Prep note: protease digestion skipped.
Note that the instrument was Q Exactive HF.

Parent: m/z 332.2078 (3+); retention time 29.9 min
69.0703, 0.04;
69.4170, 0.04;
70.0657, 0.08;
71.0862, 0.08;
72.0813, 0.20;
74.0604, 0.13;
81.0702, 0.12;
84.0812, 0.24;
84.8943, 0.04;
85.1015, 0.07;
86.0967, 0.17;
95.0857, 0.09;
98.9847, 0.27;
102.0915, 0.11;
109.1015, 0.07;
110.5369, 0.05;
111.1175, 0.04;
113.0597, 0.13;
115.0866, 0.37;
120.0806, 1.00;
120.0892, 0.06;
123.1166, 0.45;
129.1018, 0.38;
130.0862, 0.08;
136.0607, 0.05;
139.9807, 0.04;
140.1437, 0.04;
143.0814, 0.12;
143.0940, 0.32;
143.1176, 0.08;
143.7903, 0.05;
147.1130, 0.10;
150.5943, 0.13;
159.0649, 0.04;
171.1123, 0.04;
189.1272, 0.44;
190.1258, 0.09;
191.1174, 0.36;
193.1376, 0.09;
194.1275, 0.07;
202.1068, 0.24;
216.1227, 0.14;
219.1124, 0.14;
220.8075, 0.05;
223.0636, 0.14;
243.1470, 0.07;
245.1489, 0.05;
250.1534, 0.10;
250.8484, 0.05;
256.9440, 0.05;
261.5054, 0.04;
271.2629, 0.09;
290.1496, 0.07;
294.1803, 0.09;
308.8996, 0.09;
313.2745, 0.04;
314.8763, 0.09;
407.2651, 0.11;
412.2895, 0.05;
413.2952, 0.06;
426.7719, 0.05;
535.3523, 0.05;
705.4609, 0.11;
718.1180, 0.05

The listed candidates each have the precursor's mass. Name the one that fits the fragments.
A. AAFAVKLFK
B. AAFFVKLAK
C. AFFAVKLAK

Choice A (AAFAVKLFK). Match counts for b and y ions: 9 for A, 6 for B and 3 for C.

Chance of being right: 99%
Interpreted peaks:
ion	m/z
y1	147.1130
y1++	74.0604
y2	294.1803
y3	407.2651
y4	535.3523
y6	705.4609
y7++	426.7719
b2	143.0814
b3	290.1496
y1-H2O	129.1018
y1-NH3	130.0862
a2	115.0866
int AVKL	412.2895
imm(V)	72.0813
imm(K-NH3)	84.0812
imm(L/I)	86.0967
imm(F)	120.0806